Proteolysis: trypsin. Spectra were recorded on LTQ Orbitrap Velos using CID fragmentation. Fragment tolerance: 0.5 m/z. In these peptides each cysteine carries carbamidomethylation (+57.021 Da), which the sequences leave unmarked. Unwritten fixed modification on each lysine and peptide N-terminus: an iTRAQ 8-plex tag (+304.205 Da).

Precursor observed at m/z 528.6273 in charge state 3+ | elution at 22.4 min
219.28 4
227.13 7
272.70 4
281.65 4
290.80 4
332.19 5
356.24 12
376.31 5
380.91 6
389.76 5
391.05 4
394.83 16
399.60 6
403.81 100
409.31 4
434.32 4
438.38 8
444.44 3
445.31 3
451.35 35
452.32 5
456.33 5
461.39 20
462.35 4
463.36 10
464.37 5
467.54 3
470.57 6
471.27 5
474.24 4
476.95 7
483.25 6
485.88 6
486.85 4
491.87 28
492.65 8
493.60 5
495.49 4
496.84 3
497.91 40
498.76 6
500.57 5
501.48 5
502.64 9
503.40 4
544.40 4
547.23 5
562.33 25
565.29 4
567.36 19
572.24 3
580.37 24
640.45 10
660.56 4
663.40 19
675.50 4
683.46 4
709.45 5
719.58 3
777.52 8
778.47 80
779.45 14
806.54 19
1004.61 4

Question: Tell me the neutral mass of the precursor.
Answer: 1582.860 Da, obtained as 3 × (m/z − 1.00728).

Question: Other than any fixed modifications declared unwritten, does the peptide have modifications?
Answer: Nope.

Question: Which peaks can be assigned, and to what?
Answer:
451.35,y(1) +K
580.37,y(2) +E
709.45,y(3) +E
806.54,y(4) +P
403.81,y(4)^2
461.39,y(5)^2 +D
376.31,b(1) +A
463.36,b(2) +S
562.33,b(3) +V
663.40,b(4) +T
332.19,b(4)^2
778.47,b(5) +D
389.76,b(5)^2
438.38,b(6)^2 +P
567.36,b(8)^2 +EE
434.32,y(1)-NH3
394.83,y(4)-H2O^2
544.40,b(3)-H2O
502.64,b(7)^2 or y(6)-H2O^2
779.45,b(5) M+1

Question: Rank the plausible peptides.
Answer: ASVTDPEEK - almost certain, 99%